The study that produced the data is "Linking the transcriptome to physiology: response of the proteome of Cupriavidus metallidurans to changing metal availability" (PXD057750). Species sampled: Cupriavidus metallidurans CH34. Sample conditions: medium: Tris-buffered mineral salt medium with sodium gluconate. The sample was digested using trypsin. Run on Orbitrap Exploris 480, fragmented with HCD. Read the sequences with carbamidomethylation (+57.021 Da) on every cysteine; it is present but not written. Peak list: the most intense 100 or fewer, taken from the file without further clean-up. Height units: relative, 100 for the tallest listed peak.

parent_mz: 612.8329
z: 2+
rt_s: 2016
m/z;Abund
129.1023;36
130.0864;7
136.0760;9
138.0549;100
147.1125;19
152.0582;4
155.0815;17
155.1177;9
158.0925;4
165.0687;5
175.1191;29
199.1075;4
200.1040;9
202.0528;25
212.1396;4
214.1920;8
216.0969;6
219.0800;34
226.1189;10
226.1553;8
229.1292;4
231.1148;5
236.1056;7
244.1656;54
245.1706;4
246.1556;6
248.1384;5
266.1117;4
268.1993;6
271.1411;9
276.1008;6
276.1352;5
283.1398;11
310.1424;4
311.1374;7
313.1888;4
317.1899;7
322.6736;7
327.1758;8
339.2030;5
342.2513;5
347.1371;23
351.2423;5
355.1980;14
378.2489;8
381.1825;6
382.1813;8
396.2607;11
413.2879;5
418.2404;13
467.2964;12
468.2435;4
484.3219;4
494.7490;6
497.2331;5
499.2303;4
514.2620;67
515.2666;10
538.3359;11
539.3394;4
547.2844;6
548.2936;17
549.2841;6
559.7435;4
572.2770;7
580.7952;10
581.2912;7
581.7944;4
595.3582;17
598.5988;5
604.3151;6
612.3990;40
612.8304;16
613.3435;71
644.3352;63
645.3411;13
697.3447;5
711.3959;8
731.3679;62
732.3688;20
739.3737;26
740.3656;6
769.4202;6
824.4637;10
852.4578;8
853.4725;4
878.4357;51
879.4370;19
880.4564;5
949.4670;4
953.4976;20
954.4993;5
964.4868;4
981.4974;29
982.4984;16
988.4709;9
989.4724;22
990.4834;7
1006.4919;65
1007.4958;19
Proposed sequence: RELDPQIEPK, probability 0.99
Theoretical neutral mass: 1223.6510 Da
Precursor error: +0.2 ppm
Matched intensity: 23%
Protein: Penicillin amidase (Peptidase S45) (Rmet_5635, Q1LBI2)
Position in protein: 206-215
Species: Cupriavidus metallidurans
Observed mass: 1223.651 Da
Stretches of unproven order: R1-D4, P5-Q6
Ion assignments:
- y1, 147.11
- y2, 244.17
- b4, 514.26
- b6, 739.37
- b7, 852.46
- b8, 981.50
- y1-H2O, 129.10
- y1-NH3, 130.09
- y2-H2O, 226.16
- y3-H2O, 355.20
- b4-NH3, 497.23
- a7, 824.46
- parent-NH3 2+, 604.32
- parent 2+, 612.83
- y2 M+1, 245.17
- b4 M+1, 515.27
- b8 M+1, 982.50